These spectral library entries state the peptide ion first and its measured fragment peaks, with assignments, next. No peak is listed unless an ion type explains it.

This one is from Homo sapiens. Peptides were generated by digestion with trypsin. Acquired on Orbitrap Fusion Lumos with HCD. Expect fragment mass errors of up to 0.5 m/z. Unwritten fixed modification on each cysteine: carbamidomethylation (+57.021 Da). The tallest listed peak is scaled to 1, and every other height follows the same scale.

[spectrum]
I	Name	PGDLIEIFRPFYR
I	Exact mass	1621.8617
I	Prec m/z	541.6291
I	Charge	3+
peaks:
(136.09, 0.021) <imm(Y)>
(155.11, 0.067) <b2>
(175.16, 0.058) <y1>
(270.11, 0.156) <b3>
(355.18, 0.055) <a4>
(383.17, 0.073) <b4>
(496.21, 0.025) <b5>
(499.71, 0.079) <y7^2>
(564.76, 0.103) <y8^2>
(582.26, 0.073) <y4>
(583.26, 0.020) <y4+i>
(620.80, 0.200) <y9^2>
(677.33, 0.213) <y10^2>
(735.36, 0.259) <y11^2>
(763.36, 1.000) <y12^2>
(981.49, 0.031) <y7-NH3>
Match confidence: 99%